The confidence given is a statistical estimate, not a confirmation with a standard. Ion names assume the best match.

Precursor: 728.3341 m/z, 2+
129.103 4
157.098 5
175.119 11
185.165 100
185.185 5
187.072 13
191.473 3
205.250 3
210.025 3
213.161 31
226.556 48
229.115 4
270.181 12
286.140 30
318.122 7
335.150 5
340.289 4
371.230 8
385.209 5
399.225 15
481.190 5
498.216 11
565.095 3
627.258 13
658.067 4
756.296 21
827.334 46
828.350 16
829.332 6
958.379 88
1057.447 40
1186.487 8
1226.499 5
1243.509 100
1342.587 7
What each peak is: y1 +R at 175.119, y2 +C[Carbamidomethyl] at 335.150, y3 +Y at 498.216, y4 +E at 627.258, y5 +E at 756.296, y6 +A at 827.334, y7 +M at 958.379, y8 +V at 1057.447, y9 +E at 1186.487, y10 +G at 1243.509, y11 +V at 1342.587, b2 +LV at 213.161, b3 +G at 270.181, b4 +E at 399.225, y2-17 at 318.122, y3-17 at 481.190, y10-17 at 1226.499, a2 at 185.165, a4 at 371.230, internal-VG-28 at 129.103, internal-VG at 157.098, internal-GE at 187.072, internal-VGE at 286.140, internal-VGEV at 385.209
Matches:
* LVGEVMAEEYC[Carbamidomethyl]R | high
Elemental formula: C61H98N16O21S2 | Theoretical neutral mass: 1454.6534 Da | Share of listed intensity explained: 86% | Backbone bonds with an ion: 11 of 11 | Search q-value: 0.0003 | Protein match: NAD-binding protein (FOMPIDRAFT_50484, S8F9A1) | Position in protein: 179-190 | Order not shown by the fragments: none

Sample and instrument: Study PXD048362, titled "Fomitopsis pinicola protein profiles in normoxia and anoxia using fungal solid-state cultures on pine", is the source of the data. Origin (species): Fomitopsis pinicola. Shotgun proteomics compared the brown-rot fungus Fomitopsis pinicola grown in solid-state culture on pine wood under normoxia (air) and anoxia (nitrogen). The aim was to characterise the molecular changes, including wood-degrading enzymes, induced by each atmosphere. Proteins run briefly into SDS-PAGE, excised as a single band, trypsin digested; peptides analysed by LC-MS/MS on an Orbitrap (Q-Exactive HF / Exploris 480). Enzyme used for proteolysis: trypsin. MS/MS acquired on Orbitrap Exploris 480.